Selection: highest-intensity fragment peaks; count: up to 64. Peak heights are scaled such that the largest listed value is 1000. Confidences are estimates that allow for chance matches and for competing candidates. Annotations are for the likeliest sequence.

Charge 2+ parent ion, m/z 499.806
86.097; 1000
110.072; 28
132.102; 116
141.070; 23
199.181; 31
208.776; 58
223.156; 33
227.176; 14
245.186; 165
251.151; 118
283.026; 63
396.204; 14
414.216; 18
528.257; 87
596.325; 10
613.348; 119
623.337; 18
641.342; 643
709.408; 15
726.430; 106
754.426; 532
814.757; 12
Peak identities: 86.097 Imm-L/I | 110.072 Imm-H | 132.102 y1 | 223.156 a2 | 227.176 y2-18 | 245.186 y2 | 251.151 b2 | 396.204 b3-18 | 414.216 b3 | 528.257 b5 | 613.348 a6 | 623.337 b6-18 | 641.342 b6 | 726.430 a7 | 754.426 b7
Proposed peptide: HLYGGIILL 0.99
Intensity explained: 93%
Bonds covered: 6 of 8
Source protein: Protein ABHD13 (ABHD13, Q7L211)
Species: Homo sapiens
Measured neutral mass: 997.597 Da
Stretches of unproven order: H1-L2

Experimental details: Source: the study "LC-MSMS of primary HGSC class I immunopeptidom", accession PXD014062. The biological material was derived from Homo sapiens. Sample conditions: material: ovarian tumor tissue; clinical group: high-grade serous ovarian carcinoma; extract: MHC class I immunoprecipitated peptides (W6/32). The analysis was done without digesting the sample with a protease. Acquisition was done on Q Exactive HF.